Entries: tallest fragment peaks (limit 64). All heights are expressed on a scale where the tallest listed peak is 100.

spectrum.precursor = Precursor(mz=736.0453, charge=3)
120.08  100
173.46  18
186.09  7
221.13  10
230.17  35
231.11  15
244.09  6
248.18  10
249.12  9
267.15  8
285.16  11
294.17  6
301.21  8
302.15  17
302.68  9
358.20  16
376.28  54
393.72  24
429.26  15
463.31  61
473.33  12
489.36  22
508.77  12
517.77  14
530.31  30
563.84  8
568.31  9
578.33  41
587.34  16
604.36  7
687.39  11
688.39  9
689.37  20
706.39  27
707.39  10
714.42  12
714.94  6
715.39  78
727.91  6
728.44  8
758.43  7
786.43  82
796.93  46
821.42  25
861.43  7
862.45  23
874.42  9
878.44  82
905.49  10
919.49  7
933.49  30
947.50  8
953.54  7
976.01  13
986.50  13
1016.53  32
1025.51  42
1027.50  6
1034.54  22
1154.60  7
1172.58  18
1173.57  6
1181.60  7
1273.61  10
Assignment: (tmt)-AGATGQAFTFFGDQDSK(tmt)
Assignment confidence: high, 99%
Precursor error: +1.5 ppm
Explained intensity: 69%
Order taken from the database: G2-A3
Identified fragments:
376.28  y1
463.31  y2
578.33  y3
706.39  y4
821.42  y5
878.44  y6
1025.51  y7
1172.58  y8
1273.61  y9
301.21  b1
429.26  b3
530.31  b4
587.34  b5
715.39  b6
786.43  b7
933.49  b8
1034.54  b9
1181.60  b10
688.39  y4-18
689.37  y4-17
1016.53  b9-18
687.39  a6
758.43  a7
186.09  int GQ
221.13  int FT-28
231.11  int FT-18
244.09  int DQ
249.12  int FT
120.08  imm F
230.17  tag ion

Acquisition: Taxonomy: Arabidopsis thaliana. Sample details: material: seedling. The enzyme used for digestion was trypsin. Instrument and fragmentation method: Q Exactive, HCD.